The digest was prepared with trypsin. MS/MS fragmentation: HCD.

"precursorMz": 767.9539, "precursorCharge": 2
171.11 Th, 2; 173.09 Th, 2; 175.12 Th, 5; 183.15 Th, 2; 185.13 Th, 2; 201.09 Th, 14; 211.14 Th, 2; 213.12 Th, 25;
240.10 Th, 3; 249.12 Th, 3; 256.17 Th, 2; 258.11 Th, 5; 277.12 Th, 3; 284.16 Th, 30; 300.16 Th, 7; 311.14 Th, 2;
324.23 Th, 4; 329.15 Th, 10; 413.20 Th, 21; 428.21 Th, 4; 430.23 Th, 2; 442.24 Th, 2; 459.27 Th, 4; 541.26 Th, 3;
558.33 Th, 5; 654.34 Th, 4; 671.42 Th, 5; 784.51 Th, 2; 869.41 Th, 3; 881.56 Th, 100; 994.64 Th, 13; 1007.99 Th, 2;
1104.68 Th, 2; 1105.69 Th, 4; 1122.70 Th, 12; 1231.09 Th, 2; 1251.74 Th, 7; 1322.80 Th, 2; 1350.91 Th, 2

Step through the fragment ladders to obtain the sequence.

The precursor at m/z 767.9539 with charge 2+ has a neutral mass of 1533.893 Da.

The y ions, taken from the C-terminus, build up from water plus a proton (19.018):
y1 175.12: +156.10 = R
y(n) 459.27: +284.15 = tentatively Q + R, order unknown
y(n) 558.33: +99.06 = V
y(n) 671.42: +113.09 = L/I
y(n) 784.51: +113.09 = L/I
y(n) 881.56: +97.05 = P
y(n) 994.64: +113.08 = L/I
y(n) 1122.70: +128.06 = Q
y(n) 1251.74: +129.04 = E
Last y ion to MH+: 283.16 = a stretch that the mass alone does not identify

Start at 1.007 (a proton) and follow the b series from the N-terminus:
b(n) 213.12: +212.11 = a stretch that the mass alone does not identify
b(n) 284.16: +71.04 = A
b(n) 413.20: +129.04 = E
b(n) 541.26: +128.06 = Q
b(n) 654.34: +113.08 = L/I

What the steps support is [212.11]AEQLPLLV[284.15]R; they leave the rest open. Read L as L or I.

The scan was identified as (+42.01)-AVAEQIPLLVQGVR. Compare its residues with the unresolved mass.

212.11: (+42.01)-AV, 212.116 by calculation
284.15: QGV, 284.148 by calculation
Total: 1533.888 Da calculated, 1533.893 Da from the precursor.

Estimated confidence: confident, 99%
Identified fragments:
171.11 VA internal
173.09 AE-CO internal
175.12 y1
183.15 IP-CO internal
185.13 a2
201.09 AE internal
211.14 IP internal
213.12 b2
240.10 EQ-H2O internal
256.17 a3
258.11 EQ internal
284.16 b3
300.16 VAE internal
311.14 AEQ-H2O internal
324.23 IPL internal
329.15 AEQ internal
413.20 b4
428.21 VAEQ internal
442.24 y4-NH3
459.27 y4
541.26 b5
558.33 y5
654.34 b6
671.42 y6
784.51 y7
881.56 y8
994.64 y9
1105.69 y10-NH3
1122.70 y10
1251.74 y11